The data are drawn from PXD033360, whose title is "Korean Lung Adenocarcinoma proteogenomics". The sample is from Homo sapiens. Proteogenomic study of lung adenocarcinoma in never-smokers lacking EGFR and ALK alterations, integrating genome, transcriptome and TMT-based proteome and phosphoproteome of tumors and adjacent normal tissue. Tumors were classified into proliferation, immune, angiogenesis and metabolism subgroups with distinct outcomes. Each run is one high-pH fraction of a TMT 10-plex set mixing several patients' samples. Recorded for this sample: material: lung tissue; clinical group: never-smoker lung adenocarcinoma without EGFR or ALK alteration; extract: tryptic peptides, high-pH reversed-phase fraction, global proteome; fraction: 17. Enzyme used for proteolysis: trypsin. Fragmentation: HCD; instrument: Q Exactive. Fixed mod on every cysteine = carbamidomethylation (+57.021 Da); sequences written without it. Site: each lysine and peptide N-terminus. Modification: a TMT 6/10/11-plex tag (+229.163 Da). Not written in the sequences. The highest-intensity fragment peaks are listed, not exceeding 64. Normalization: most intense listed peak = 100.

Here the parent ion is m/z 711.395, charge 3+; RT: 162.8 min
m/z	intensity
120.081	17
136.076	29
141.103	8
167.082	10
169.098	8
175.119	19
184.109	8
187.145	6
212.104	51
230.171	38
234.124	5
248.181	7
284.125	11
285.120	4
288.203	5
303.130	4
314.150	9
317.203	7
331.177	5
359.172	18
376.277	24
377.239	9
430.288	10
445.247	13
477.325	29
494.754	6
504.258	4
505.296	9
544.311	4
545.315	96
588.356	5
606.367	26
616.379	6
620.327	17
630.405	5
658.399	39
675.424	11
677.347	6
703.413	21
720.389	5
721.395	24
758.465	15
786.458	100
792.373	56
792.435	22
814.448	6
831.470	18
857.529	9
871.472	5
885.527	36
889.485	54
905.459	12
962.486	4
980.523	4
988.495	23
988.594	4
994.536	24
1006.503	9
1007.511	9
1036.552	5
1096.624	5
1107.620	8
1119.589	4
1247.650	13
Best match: SLDIQVPNFPADETK
Confidence in the match: 0.99
Modified residues: only the fixed ones
Explained intensity: 65%
Cleavages seen: 13 of 14
Source protein: Glutamine--tRNA ligase (QARS1, P47897)
Protein positions: 587-601
Fragment assignments:
* 120.081 = Imm-F
* 141.103 = int(PA-CO)
* 169.098 = int(PA)
* 184.109 = int(PN-CO)
* 212.104 = int(PN)
* 230.171 = intact tag
* 284.125 = int(PAD)
* 317.203 = b(1)
* 359.172 = int(PNF)
* 376.277 = y(1)
* 430.288 = b(2)
* 445.247 = y(6)++
* 477.325 = y(2)
* 545.315 = b(3)
* 588.356 = y(3)-H2O
* 606.367 = y(3)
* 630.405 = a(4)
* 658.399 = b(4)
* 721.395 = y(4)
* 758.465 = a(5)
* 786.458 = b(5)
* 792.435 = y(5)
* 857.529 = a(6)
* 871.472 = y(6)-H2O
* 885.527 = b(6)
* 889.485 = y(6)
* 1036.552 = y(7)
* 1096.624 = b(8)
* 1247.650 = y(9)